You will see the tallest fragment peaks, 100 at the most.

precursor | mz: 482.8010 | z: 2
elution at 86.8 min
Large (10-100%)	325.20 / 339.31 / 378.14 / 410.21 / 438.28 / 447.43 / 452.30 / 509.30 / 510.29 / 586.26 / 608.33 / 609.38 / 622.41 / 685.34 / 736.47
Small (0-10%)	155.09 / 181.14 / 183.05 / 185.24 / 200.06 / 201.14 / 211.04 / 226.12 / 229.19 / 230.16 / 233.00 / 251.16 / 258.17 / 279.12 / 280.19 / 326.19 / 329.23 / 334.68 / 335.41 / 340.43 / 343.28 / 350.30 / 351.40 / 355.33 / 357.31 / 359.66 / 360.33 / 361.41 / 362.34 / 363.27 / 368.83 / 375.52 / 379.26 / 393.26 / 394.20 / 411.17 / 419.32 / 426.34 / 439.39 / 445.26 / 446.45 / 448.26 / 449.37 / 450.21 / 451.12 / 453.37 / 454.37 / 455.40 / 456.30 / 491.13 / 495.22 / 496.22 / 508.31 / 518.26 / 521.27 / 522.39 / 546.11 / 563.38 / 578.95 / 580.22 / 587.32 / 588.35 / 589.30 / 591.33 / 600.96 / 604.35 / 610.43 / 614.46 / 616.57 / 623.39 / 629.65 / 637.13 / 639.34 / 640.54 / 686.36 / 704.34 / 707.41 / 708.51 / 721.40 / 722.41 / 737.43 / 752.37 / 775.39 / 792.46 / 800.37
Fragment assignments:
  155.09 y1
  226.12 y2
  339.31 y3
  452.30 y4
  509.30 y5
  622.41 y6
  736.47 y7
  456.30 b4
  211.04 b2-H2O
  325.20 b3-H2O
  438.28 b4-H2O
  495.22 b5-H2O
  608.33 b6-H2O
  721.40 b7-H2O
  792.46 b8-H2O
  201.14 a2
  439.39 b4-H2O+i
  453.37 y4+i
  510.29 y5+i
  623.39 y6+i
  737.43 y7+i
Candidate sequences:
  EVNLGLLAK(+8) | 99%
PTMs: a heavy SILAC label on K9 | Molecular formula: C37[13C]6H77N9[15N]2O13 | Calculated monoisotopic mass: 963.5844 Da | Intensity explained: 47% | Bonds covered: 7 of 8 | Source protein: Protein mono-ADP-ribosyltransferase PARP4 (PARP4, Q9UKK3) | Position in protein: 337-345 | Taxon: Homo sapiens | Measured neutral mass: 963.587 Da | Residues whose order the peaks leave open: E1-V2

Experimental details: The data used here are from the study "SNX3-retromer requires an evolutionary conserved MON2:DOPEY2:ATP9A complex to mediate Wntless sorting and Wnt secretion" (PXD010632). The sample material stems from Homo sapiens. Conditions of this sample: strain: RPE-1; material: cell lysate; extract: GFP nanotrap immunoprecipitation; silac channels: GFP (light), GFP-SNX3 (medium), GFP-SNX12 (heavy). The enzyme used for digestion was trypsin. Fragmentation: CID; instrument: LTQ Orbitrap Velos. Fragment masses are of low resolution, good to about 0.5 m/z.